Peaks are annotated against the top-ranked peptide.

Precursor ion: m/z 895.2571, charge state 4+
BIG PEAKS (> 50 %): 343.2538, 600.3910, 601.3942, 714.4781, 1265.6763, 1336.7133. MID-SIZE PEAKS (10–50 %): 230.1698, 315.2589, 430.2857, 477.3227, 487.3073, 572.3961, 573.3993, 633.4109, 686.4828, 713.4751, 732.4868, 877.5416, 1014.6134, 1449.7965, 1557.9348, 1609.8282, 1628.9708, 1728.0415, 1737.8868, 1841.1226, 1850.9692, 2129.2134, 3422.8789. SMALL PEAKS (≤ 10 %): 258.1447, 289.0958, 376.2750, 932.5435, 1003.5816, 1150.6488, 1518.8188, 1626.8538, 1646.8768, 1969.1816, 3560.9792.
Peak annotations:
230.1698: whole tag
258.1447: int(GVT)
289.0958: int(C[Carbamidomethyl]Q)
376.2750: y1
477.3227: y2
487.3073: int(K[TMT6plex]E)
633.4109: y4
732.4868: y5
932.5435: b4
1003.5816: b5
1014.6134: y8
1150.6488: b6
1265.6763: b7
1336.7133: b8
1449.7965: b9
1557.9348: y11
1609.8282: b10
1628.9708: y12
1728.0415: y13
1737.8868: b11
1841.1226: y14
1850.9692: b12
1969.1816: y15
2129.2134: y16
Sequences that fit:
1. [TMT6plex]-SK[TMT6plex]EEAFDAIC[Carbamidomethyl]QLVAGK[TMT6plex]EPANVGVTK[TMT6plex] | confident, 99%
Elemental formula: C147[13C]16H269N35[15N]4O47S
Monoisotopic mass: 3576.9997 Da
Precursor mass error: -0.1 ppm
Bonds covered: 16 of 24
From protein: Tubulin polymerization-promoting protein family member 3 (TPPP3, Q9BW30)
Protein positions: 91-115
Protein's organism: Homo sapiens
Measured neutral mass: 3576.999 Da
Residues the ladder does not order: S1-E4, G15-E17, P18-N20, G22-V23

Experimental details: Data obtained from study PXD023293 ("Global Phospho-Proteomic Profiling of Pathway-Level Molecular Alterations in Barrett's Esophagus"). The sample originates from Homo sapiens. The sample: material: esophageal biopsy; multiplexed: Barrett's esophagus, paired adjacent normal and non-Barrett's control biopsies. Enzyme: trypsin. The instrument in this experiment was Q Exactive HF-X. Peaks come from MaxQuant's processed lists, in which most multiply charged fragments are given as 1+.